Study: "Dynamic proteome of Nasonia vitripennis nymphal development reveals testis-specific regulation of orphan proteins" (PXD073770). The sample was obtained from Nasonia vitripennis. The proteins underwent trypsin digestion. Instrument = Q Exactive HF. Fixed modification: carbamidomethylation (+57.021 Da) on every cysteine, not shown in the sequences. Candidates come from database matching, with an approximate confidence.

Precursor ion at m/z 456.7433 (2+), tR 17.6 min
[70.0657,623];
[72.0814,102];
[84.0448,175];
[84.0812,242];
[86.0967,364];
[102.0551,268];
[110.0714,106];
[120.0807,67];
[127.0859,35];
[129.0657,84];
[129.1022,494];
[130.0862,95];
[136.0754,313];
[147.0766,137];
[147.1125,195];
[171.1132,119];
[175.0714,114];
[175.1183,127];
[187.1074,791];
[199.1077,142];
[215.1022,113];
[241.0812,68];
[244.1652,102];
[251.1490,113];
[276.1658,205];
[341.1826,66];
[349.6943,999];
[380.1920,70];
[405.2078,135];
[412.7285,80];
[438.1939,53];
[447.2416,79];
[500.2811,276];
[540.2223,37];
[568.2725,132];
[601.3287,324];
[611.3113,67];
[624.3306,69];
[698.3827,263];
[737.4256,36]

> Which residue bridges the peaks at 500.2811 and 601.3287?
The match is threonine (T): gap 101.0476, residue mass 101.0477.

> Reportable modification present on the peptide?
None.

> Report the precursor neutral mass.
M = (m/z − 1.00728) × 2 = 911.472 Da.

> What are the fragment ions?
147.1125: y(1)
244.1652: y(2)
500.2811: y(5)
601.3287: y(6)
698.3827: y(7)
349.6943: y(7)++
215.1022: b(2)
129.1022: y(1)-H2O
130.0862: y(1)-NH3
341.1826: y(3)-NH3
187.1074: a(2)
171.1132: int. PT-CO
199.1077: int. PT
70.0657: Imm-P
72.0814: Imm-V
84.0812: Imm-K-NH3

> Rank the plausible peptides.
{"DVPTAANPK": "firm, 99%"}
Further peaks fit a co-eluting peptide: IHECEEYETR (3+, m/z 455.86): y(1) 175.1183, b(2) 251.1490, y(2) 276.1658, b(3) 380.1920, y(3) 405.2078, b(4) 540.2223, y(4) 568.2725